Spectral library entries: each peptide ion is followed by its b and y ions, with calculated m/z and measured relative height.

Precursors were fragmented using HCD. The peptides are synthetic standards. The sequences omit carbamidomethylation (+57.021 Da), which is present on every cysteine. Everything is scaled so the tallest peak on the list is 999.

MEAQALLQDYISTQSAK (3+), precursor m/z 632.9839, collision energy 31
147.113	240	y1
218.150	80	y2
261.090	250	b2
267.648	3	y5++
305.182	178	y3
332.127	98	b3
367.706	40	y7++
433.241	136	y4
460.186	72	b4
506.751	9	y9++
531.223	293	b5
534.288	268	y5
621.320	999	y6
644.307	531	b6
719.383	10	y13++
734.404	636	y7
757.391	190	b7
883.452	4	y16++
885.450	57	b8
897.468	344	y8
1000.477	142	b9
1012.495	347	y9
1140.553	60	y10
1163.540	5	b10
1253.637	6	y11

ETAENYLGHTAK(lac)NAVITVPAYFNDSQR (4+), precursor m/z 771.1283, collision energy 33
175.119	59	y1
231.098	22	b2
302.135	15	b3
303.178	9	y2
390.210	118	y3
431.177	9	b4
465.209	9	y7++
501.235	10	b13+++
505.237	34	y4
524.914	6	b14+++
545.220	10	b5
549.254	241	y9++
598.788	8	y10++
619.279	103	y5
694.328	61	b12++
708.284	27	b6
751.350	125	b13++
754.382	9	y20+++
766.348	168	y6
786.868	223	b14++
836.402	24	b15++
929.411	226	y7
943.468	10	b17++
1000.448	148	y8
1015.448	7	b9
1097.501	999	y9
1116.496	16	b10
1187.533	41	b11
1196.569	31	y10
1297.617	43	y11
1387.649	39	b12
1410.701	12	y12
1501.692	11	b13
1572.729	37	b14
1671.797	15	b15

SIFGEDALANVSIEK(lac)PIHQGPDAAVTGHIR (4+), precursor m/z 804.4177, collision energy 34
175.119	150	y1
201.123	557	b2
288.203	47	y2
292.169	45	y5++
348.192	97	b3
377.222	36	y7++
405.213	25	b4
425.262	49	y3
482.283	125	y4
583.331	395	y5
679.850	342	y13++
682.399	227	y6
720.320	76	b7
736.392	50	y14++
753.437	116	y7
784.918	806	y15++
824.474	306	y8
833.404	69	b8
884.976	424	y16++
904.441	65	b9
949.498	409	y17++
1006.040	299	y18++
1018.484	50	b10
1036.553	171	y10
1049.556	999	y19++
1093.575	594	y11
1099.090	191	y20++
1117.552	35	b11
1156.111	149	y21++
1191.630	262	y22++
1204.584	125	b12
1221.633	231	y12
1248.172	60	y23++
1283.690	50	y24++
1358.692	199	y13
1568.829	251	y15

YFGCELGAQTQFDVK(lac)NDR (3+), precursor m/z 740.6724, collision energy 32
175.119	340	y1
290.146	134	y2
302.656	35	y4++
311.139	209	b2
352.190	49	y5++
368.160	103	b3
404.189	448	y3
409.704	16	y6++
483.238	34	y7++
604.305	561	y4
697.339	122	y11++
703.373	654	y5
818.400	712	y6
827.339	117	b7
965.469	999	y7
965.936	5	b16++
1026.435	8	b9
1093.527	253	y8
1194.575	242	y9
1322.634	27	y10
1393.671	21	y11
1450.692	40	y12

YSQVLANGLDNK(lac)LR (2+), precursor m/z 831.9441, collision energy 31
175.119	232	y1
251.103	88	b2
288.203	106	y2
379.161	395	b3
478.230	273	b4
488.319	59	y3
591.314	64	b5
602.362	339	y4
642.867	8	y11++
662.351	56	b6
706.896	7	y12++
717.389	203	y5
750.412	3	y13++
776.394	21	b7
833.415	8	b8
887.495	465	y7
1001.537	716	y8
1072.575	999	y9
1185.659	983	y10
1284.727	269	y11
1412.786	19	y12
1499.818	15	y13

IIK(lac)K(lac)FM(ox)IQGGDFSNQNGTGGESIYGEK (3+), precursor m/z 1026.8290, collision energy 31
147.113	654	y1
227.175	91	b2
276.155	74	y2
305.166	15	y5++
314.207	78	b4++
333.177	999	y3
387.742	105	b5++
427.292	321	b3
470.225	157	y9++
496.240	707	y4
606.281	16	y12++
609.324	176	y5
610.341	114	b9++
627.408	429	b4
696.356	459	y6
696.366	459	b11++
727.331	83	y14++
774.476	321	b5
813.416	77	b13++
825.399	274	y7
882.420	355	y8
921.511	416	b6
939.442	734	y9
1019.999	219	b17++
1034.595	243	b7
1040.490	255	y10
1079.488	102	y21++
1097.511	397	y11
1162.654	22	b8
1211.554	631	y12
1219.676	30	b9
1276.697	20	b10
1292.123	60	b23++
1339.612	256	y13
1391.724	45	b11
1402.166	67	b25++
1453.655	127	y14
1538.792	42	b12
1687.756	24	y16

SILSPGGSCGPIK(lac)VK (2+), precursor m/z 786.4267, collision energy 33
147.113	137	y1
201.123	999	b2
246.181	146	y2
314.207	348	b3
401.239	123	b4
446.297	194	y3
656.434	126	y5
713.456	213	y6
1017.540	118	y9
1074.561	190	y10

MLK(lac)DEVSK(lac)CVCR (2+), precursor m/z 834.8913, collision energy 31
175.119	673	y1
245.132	407	b2
441.202	12	y6++
445.248	999	b3
560.275	263	b4
689.317	342	b5
788.386	109	b6
875.418	50	b7
1075.534	27	b8
1224.535	455	y9
1235.565	5	b9

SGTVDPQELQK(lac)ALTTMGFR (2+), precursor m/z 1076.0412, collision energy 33
145.061	27	b2
175.119	180	y1
246.108	344	b3
322.187	47	y2
345.177	56	b4
379.209	254	y3
460.204	128	b5
510.249	183	y4
557.257	15	b6
611.297	341	y5
612.824	12	y10++
669.366	6	y11++
685.315	57	b7
712.345	599	y6
797.917	10	y13++
814.358	110	b8
825.429	552	y7
846.443	267	y14++
896.466	921	y8
927.442	73	b9
1055.500	35	b10
1096.582	817	y9
1224.641	931	y10
1255.616	26	b11
1337.725	781	y11
1439.738	10	b13
1466.767	598	y12
1594.826	143	y13
1691.879	999	y14
1806.906	199	y15
1905.974	13	y16

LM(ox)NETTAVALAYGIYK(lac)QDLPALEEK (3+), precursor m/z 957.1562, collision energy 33
147.113	110	y1
261.127	54	b2
276.155	141	y2
375.170	40	b3
405.198	143	y3
504.212	68	b4
518.282	133	y4
589.319	54	y5
605.260	33	b5
621.832	41	y10++
686.372	999	y6
703.364	32	y11++
706.308	20	b6
777.345	160	b7
788.417	12	y13++
799.456	244	y7
876.413	117	b8
914.464	318	b16++
914.483	318	y8
947.450	288	b9
1042.542	300	y9
1060.534	84	b10
1131.571	108	b11
1242.658	271	y10
1294.635	25	b12
1351.656	40	b13
1405.721	298	y11
1518.805	65	y12
1575.826	121	y13
1738.890	58	y14